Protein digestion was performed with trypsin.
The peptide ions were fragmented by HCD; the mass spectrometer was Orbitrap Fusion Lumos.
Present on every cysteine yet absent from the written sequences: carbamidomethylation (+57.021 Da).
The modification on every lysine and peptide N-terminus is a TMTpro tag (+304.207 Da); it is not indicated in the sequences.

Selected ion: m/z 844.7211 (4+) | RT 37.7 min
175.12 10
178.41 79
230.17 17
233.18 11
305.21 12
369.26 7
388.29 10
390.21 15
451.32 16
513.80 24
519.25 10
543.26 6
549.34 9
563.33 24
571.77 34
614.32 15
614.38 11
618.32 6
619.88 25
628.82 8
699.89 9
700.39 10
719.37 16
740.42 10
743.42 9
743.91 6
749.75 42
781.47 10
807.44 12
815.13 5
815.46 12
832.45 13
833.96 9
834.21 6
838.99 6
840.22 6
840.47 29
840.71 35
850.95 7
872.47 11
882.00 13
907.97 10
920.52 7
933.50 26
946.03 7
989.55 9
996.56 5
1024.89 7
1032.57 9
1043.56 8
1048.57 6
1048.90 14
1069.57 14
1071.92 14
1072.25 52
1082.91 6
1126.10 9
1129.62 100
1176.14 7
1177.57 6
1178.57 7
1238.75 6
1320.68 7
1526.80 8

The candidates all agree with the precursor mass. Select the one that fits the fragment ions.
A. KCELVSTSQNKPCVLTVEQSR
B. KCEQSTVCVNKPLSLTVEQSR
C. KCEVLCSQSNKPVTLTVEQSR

C
Matching the b and y ions to the spectrum gives 11 for A, 14 for B and 26 for C.

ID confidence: 0.99
Fragment matches:
| m/z | ion |
|---|---|
| 175.12 | y1 |
| 305.21 | cleaved tag |
| 369.26 | b1^2+ |
| 390.21 | y3 |
| 513.80 | b3^2+ |
| 519.25 | y4 |
| 563.33 | b4^2+ |
| 618.32 | y5 |
| 619.88 | b5^2+ |
| 699.89 | b6^2+ |
| 700.39 | b6^2+ M+1 |
| 719.37 | y6 |
| 749.75 | b11^3+ |
| 781.47 | y11^2+ |
| 807.44 | b8^2+ |
| 815.13 | b13^3+ |
| 815.46 | b13^3+ M+1 |
| 832.45 | y7 |
| 840.22 | parent-H2O^4+ |
| 840.47 | parent-NH3^4+ |
| 840.71 | parent-NH3^4+ M+1 |
| 850.95 | b9^2+ |
| 882.00 | y13^2+ |
| 907.97 | b10^2+ |
| 933.50 | y8 |
| 946.03 | y14^2+ |
| 989.55 | y15^2+ |
| 1032.57 | y9 |
| 1069.57 | y16^2+ |
| 1126.10 | y17^2+ |
| 1129.62 | y10 |
| 1238.75 | b5 |